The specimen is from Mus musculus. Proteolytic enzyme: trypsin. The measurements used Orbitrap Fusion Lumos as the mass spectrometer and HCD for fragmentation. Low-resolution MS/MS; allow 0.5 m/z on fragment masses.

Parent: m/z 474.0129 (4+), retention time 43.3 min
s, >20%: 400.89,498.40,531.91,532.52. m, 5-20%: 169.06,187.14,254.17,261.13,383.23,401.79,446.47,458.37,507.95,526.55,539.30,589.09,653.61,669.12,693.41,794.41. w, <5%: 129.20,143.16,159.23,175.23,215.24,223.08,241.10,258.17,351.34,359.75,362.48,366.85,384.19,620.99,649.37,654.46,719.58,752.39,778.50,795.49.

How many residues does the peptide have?
17 residues long.

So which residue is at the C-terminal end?
R, arginine.

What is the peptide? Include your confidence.
EGITRPPQVDVRDVVGR - 99%

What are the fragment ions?
y1 +R (175.23) | y7++ (400.89) | y8++ +D (458.37) | y9++ +V (507.95) | y12++ +PPQ (669.12) | y12+++ (446.47) | y13+++ +R (498.40) | y14+++ +T (531.91) | y16+++ +GI (589.09) | b2 +EG (187.14) | y2-NH3 (215.24) | b2-H2O (169.06) | b4-H2O (383.23) | b5-H2O (539.30) | a2 (159.23)

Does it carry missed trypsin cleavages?
1 missed: after R12.

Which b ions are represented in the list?
b2.

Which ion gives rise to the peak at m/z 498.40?
mz=498.40; ion=y13+++; description=the last 13 residues (RPPQVDVRDVVGR), charge 3+